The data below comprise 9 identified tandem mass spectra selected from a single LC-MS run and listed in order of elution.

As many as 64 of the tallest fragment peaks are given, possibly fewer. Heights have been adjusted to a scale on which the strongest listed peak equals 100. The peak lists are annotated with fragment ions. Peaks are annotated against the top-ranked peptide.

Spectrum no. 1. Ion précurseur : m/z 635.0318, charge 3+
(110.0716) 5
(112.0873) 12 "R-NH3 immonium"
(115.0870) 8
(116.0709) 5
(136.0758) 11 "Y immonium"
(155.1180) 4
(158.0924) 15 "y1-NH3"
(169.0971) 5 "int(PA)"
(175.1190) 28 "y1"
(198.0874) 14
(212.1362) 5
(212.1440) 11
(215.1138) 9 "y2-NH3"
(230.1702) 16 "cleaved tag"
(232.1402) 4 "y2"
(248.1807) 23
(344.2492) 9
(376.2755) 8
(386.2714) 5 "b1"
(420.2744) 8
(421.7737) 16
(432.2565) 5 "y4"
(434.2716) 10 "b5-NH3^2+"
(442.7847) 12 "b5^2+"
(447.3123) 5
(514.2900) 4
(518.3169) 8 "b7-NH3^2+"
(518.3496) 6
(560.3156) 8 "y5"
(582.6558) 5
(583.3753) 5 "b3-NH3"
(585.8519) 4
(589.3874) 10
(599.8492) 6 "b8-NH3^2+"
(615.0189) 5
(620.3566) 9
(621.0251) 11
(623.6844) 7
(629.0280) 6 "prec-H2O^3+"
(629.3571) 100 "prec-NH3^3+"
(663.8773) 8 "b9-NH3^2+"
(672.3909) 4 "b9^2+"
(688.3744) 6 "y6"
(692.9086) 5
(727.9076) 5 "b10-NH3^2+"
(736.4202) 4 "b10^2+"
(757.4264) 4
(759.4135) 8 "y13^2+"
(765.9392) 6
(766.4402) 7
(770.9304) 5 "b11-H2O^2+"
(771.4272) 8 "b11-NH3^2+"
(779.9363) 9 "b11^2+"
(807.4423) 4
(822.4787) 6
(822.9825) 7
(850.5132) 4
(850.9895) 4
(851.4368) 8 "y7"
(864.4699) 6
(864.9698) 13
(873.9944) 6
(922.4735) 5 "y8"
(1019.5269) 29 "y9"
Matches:
- (+229.16)-RLTQRPAYQQSIGR (prob. 99%)
Mass error: -0.8 ppm
Bonds covered: 10 of 13
Residues the ladder does not order: L2-R5

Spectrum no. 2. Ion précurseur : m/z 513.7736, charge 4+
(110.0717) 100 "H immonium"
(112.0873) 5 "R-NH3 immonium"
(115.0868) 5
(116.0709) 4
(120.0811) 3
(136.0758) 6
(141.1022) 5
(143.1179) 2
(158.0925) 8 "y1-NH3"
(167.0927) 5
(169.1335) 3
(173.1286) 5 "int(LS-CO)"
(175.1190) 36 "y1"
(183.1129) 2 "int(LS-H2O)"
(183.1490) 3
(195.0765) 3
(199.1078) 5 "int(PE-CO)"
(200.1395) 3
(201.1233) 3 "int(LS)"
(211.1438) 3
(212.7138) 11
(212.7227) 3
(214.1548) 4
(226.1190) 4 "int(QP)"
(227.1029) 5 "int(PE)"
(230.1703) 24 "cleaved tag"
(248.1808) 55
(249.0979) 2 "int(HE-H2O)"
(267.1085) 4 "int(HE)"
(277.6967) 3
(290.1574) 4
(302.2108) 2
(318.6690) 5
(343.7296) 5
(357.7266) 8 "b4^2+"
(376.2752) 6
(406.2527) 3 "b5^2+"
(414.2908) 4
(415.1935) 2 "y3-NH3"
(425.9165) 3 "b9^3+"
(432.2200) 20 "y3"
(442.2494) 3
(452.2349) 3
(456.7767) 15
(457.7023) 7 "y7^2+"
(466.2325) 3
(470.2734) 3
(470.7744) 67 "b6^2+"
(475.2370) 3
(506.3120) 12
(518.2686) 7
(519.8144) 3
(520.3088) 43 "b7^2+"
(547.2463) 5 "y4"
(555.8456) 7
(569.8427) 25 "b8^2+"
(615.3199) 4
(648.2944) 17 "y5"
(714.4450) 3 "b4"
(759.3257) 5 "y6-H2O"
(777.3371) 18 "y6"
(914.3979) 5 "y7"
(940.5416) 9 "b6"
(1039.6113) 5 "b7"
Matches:
- (+229.16)-RLSQPEVVHETDQER (prob. 99%)
Mass error: +2.6 ppm
Bonds covered: 10 of 14
Residues the ladder does not order: R1-Q4, Q13-E14

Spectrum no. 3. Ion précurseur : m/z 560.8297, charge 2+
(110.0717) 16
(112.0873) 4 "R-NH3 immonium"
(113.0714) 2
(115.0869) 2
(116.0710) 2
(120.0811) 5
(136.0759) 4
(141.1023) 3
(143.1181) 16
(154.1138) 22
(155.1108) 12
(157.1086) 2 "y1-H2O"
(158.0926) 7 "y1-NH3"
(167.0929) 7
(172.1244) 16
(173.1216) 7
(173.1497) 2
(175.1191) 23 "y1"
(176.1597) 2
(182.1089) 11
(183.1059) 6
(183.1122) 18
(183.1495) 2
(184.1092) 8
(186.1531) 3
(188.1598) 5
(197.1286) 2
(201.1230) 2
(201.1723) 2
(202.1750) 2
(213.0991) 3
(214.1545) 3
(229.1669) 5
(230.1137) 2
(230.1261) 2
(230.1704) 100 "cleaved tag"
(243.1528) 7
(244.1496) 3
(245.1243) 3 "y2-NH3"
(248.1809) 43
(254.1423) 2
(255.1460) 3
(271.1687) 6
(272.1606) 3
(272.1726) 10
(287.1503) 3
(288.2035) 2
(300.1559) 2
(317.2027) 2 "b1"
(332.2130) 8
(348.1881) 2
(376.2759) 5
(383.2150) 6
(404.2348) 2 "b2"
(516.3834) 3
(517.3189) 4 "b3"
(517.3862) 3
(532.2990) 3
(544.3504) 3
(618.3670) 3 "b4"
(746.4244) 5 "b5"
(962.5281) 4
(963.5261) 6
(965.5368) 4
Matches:
- (+229.16)-SSITQLSR (prob. 90%)
Mass error: -0.2 ppm
Bonds covered: 6 of 7
Residues the ladder does not order: L6-S7

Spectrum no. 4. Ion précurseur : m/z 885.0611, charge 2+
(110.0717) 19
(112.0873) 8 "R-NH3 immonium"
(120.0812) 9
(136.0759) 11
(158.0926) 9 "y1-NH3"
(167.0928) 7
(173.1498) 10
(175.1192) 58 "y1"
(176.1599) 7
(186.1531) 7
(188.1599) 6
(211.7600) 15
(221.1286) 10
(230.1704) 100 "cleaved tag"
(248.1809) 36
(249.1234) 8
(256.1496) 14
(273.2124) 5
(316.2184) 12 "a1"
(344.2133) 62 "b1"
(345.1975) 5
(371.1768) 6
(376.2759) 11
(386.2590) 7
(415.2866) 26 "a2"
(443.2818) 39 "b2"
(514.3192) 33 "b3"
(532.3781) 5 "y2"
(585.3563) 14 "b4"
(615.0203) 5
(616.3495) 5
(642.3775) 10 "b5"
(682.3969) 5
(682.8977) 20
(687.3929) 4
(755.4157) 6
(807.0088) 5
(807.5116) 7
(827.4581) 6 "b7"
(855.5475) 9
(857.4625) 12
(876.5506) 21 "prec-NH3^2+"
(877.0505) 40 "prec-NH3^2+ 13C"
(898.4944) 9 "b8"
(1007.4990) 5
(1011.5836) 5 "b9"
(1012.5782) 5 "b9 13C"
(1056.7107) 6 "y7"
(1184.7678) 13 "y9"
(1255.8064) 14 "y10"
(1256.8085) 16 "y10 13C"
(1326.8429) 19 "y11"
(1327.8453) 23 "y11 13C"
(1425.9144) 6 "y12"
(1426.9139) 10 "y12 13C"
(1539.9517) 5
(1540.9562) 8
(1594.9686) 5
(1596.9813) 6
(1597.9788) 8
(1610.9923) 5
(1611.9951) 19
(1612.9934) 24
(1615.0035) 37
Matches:
- (+229.16)-NVAAGANAILLK(+229.16)R (prob. 99%)
Mass error: -0.7 ppm
Bonds covered: 11 of 12
Residues the ladder does not order: none

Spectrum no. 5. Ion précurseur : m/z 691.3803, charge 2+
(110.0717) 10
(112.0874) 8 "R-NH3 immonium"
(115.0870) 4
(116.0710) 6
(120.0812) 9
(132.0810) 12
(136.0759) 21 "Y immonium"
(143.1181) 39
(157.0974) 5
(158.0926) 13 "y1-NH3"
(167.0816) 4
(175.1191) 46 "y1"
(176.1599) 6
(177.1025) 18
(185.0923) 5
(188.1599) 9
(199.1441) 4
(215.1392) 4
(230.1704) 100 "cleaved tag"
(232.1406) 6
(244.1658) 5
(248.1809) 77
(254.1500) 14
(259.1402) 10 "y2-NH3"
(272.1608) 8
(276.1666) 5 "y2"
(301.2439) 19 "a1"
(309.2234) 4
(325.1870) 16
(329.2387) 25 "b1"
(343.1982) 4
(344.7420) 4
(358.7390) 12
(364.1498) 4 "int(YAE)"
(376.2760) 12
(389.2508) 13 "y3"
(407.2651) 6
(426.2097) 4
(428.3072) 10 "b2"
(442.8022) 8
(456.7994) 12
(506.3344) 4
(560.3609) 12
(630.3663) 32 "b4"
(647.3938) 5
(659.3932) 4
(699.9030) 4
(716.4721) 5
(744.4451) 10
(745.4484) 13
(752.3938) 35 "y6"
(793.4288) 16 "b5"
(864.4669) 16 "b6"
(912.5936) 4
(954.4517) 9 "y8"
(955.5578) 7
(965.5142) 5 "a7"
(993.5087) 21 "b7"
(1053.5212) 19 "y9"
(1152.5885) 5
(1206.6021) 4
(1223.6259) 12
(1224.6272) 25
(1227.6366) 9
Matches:
- (+229.16)-VVSDYAEITR (prob. 99%)
Mass error: +0.6 ppm
Bonds covered: 8 of 9
Residues the ladder does not order: S3-D4

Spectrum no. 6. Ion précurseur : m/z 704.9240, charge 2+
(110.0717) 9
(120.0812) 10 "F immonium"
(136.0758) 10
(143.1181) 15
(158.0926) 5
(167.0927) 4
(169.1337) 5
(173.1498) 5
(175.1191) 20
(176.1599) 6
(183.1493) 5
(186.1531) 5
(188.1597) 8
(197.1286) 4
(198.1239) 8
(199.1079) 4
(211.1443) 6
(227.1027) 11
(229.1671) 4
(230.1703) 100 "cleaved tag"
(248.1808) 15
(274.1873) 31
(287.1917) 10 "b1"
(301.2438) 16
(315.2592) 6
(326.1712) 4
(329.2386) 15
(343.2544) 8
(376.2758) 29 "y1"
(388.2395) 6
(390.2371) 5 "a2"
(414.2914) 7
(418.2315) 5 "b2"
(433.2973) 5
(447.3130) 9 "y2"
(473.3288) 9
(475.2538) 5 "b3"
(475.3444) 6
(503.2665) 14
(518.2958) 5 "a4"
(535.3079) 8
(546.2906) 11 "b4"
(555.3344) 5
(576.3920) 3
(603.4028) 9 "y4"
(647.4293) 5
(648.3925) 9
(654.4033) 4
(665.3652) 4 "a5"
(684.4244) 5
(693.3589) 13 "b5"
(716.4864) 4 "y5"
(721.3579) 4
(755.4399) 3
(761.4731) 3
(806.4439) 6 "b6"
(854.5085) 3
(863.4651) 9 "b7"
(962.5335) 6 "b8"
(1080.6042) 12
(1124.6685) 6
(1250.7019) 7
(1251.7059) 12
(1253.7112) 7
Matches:
- (+229.16)-GMGAFLGVAK(+229.16) (prob. 99%)
Mass error: +1.5 ppm
Bonds covered: 9 of 9
Residues the ladder does not order: none
Probably mixed in: (+229.16)-GTFLIATVK(+229.16) (2+, m/z 704.45): b2 388.2395, y2 475.3444, b3 535.3079, y3 576.3920, y4 647.4293, b4 648.3925, b5 761.4731

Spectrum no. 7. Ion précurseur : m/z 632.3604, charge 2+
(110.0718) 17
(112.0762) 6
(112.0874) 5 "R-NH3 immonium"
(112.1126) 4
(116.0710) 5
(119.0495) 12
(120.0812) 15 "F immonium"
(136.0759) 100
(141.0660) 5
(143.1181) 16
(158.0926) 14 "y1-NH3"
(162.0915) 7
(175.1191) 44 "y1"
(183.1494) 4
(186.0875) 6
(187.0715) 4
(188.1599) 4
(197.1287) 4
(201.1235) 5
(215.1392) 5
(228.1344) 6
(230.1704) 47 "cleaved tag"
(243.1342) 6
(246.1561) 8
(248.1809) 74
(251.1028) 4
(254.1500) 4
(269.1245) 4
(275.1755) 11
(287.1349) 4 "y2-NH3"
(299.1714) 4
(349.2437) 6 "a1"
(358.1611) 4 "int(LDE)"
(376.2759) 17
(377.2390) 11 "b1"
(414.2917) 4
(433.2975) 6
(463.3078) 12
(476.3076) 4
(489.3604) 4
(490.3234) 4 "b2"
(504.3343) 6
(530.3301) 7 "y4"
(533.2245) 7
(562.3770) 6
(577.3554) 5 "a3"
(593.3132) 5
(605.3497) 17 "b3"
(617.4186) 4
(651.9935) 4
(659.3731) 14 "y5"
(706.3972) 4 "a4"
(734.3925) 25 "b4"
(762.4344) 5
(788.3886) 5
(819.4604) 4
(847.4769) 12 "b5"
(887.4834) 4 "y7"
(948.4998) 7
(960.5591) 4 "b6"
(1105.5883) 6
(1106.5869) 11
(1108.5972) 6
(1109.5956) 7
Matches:
- (+229.16)-FLDEILER (prob. 99%)
Mass error: -0.9 ppm
Bonds covered: 7 of 7
Residues the ladder does not order: none

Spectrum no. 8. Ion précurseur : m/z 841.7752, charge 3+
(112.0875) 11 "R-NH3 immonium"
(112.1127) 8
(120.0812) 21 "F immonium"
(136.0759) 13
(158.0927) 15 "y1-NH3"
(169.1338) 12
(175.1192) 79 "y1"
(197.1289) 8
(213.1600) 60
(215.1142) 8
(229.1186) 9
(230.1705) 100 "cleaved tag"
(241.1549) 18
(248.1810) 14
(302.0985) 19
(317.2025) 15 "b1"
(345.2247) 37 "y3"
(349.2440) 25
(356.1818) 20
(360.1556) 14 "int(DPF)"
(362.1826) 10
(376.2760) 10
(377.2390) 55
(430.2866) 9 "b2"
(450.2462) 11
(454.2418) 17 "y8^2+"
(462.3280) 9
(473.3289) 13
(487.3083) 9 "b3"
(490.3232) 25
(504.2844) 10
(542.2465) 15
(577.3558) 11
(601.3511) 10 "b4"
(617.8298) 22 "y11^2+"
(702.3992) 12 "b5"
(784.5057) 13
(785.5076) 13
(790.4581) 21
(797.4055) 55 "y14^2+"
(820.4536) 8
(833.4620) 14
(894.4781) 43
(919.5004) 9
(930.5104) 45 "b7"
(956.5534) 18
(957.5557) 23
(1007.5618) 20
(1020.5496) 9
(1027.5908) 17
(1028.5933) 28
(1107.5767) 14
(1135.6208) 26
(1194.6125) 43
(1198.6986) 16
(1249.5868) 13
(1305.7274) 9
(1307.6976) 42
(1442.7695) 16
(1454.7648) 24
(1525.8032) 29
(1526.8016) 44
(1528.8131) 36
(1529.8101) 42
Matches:
- (+229.16)-SLGNTLDPFDLVDRFGSDAVR (prob. 99%)
Mass error: +2.8 ppm
Bonds covered: 10 of 20
Residues the ladder does not order: L6-D7, P8-D10, L11-D13, R14-D18, A19-V20
Probably mixed in: (+229.16)-FLSSTELQVAFGR (2+, m/z 842.47): y4 450.2462, b2 490.3232, b3 577.3558, y7 790.4581, b6 894.4781, y8 919.5004, b7 1007.5618, y9 1020.5496, y10 1107.5767, b8 1135.6208, y11 1194.6125, b10 1305.7274, y12 1307.6976

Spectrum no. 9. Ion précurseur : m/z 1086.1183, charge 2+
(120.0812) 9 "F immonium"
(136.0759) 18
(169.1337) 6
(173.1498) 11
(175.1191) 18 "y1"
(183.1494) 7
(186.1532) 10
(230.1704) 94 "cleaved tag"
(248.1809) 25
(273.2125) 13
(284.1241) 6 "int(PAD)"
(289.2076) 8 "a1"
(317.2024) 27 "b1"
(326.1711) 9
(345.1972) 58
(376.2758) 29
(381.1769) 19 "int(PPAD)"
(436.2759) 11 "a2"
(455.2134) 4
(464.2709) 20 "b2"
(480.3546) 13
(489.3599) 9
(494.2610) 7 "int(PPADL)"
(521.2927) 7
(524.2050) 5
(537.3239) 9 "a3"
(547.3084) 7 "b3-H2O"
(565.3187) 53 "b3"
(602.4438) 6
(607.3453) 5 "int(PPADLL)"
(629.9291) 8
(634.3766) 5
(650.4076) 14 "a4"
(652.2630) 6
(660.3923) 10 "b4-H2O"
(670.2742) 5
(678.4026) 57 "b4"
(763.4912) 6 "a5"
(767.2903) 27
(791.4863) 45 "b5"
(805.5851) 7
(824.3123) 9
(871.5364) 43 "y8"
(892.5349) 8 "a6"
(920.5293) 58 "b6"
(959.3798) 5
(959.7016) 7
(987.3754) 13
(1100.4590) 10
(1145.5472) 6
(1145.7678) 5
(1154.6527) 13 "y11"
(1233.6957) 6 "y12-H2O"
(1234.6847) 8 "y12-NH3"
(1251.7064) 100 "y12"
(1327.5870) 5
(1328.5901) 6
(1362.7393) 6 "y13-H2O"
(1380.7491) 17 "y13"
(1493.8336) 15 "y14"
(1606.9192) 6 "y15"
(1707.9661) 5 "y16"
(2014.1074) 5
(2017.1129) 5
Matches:
- (+229.16)-SFTLLEPPADLLSQALAR (prob. 99%)
Mass error: +0.9 ppm
Bonds covered: 9 of 17
Residues the ladder does not order: P8-D10, L11-A17

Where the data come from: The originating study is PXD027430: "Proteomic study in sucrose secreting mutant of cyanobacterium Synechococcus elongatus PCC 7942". In terms of species, the sample is from Synechococcus elongatus PCC 7942 = FACHB-805. The sample: strain: PCC 7942. Cleaved with trypsin. Acquisition was done on Q Exactive HF.